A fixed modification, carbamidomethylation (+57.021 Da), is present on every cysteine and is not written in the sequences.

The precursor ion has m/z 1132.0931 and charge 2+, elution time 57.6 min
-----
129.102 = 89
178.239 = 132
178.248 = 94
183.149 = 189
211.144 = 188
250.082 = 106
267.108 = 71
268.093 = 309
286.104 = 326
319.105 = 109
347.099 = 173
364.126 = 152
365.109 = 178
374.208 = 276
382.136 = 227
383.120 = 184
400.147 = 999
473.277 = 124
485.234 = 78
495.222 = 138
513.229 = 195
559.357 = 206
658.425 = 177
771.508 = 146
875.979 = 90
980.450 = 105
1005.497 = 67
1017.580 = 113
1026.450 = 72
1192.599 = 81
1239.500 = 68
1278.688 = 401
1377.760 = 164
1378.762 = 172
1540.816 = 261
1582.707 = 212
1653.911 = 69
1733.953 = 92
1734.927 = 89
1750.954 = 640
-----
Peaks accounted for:
ion	m/z
y5	559.357
y6	658.425
y7	771.508
y9	1017.580
y11	1278.688
y12	1377.760
y13	1540.816
y14	1653.911
y15	1750.954
y15++	875.979
b2	286.104
b3	400.147
b4	513.229
y1-H2O	129.102
y15-NH3	1733.953
b2-H2O	268.093
b3-H2O	382.136
b3-NH3	383.120
b4-H2O	495.222
a4	485.234
LP-CO internal	183.149
LP internal	211.144
PIY internal	374.208
PIYV internal	473.277
y12 iso1	1378.762
Ranked matches:
1. [+42.0106]-ENNLPIYVFNMDIVGNLKK 45%
Measured neutral mass: 2262.172 Da

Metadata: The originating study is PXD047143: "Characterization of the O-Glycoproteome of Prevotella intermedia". Sample source (organism): Prevotella intermedia ATCC 25611 = DSM 20706. Recorded for this sample: strain: ATCC 25611. Peptides were produced with trypsin as the protease. The fragmentation method was HCD, and the measurements were made on Orbitrap Fusion Lumos.